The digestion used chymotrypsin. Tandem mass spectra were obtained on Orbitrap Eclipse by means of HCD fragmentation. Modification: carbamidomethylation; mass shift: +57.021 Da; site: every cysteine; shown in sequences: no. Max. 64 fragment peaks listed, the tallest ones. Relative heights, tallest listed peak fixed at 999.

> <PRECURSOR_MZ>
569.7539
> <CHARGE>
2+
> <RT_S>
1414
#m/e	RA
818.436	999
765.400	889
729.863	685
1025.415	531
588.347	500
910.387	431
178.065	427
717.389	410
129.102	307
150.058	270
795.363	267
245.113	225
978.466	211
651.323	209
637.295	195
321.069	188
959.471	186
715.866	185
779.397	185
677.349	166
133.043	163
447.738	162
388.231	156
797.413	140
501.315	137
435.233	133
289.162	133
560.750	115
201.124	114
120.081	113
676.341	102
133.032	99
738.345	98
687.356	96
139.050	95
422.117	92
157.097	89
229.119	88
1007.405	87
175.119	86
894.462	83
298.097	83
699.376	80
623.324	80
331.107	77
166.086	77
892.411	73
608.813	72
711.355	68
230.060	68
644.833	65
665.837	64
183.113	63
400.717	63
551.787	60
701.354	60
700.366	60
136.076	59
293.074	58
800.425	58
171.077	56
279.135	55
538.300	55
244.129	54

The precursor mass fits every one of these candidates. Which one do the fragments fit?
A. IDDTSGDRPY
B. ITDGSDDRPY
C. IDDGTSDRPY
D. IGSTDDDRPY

Best fit: C
Matched ions (b and y): 6 for A, 3 for B, 8 for C and 3 for D.

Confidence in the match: 0.99
Assignments: 136.076 -> Imm-Y | 201.124 -> a2 | 229.119 -> b2 | 279.135 -> y2 | 435.233 -> y3 | 560.750 -> precursor-H2O^2+ | 637.295 -> y5 | 738.345 -> y6 | 795.363 -> y7 | 910.387 -> y8 | 1007.405 -> y9-H2O | 1025.415 -> y9
Probable co-eluting peptide: CCTESLVNR/2 at m/z 569.75, with 175.119 -> y1 | 289.162 -> y2 | 321.069 -> b2 | 388.231 -> y3 | 422.117 -> b3 | 501.315 -> y4 | 588.347 -> y5 | 717.389 -> y6 | 818.436 -> y7 | 978.466 -> y8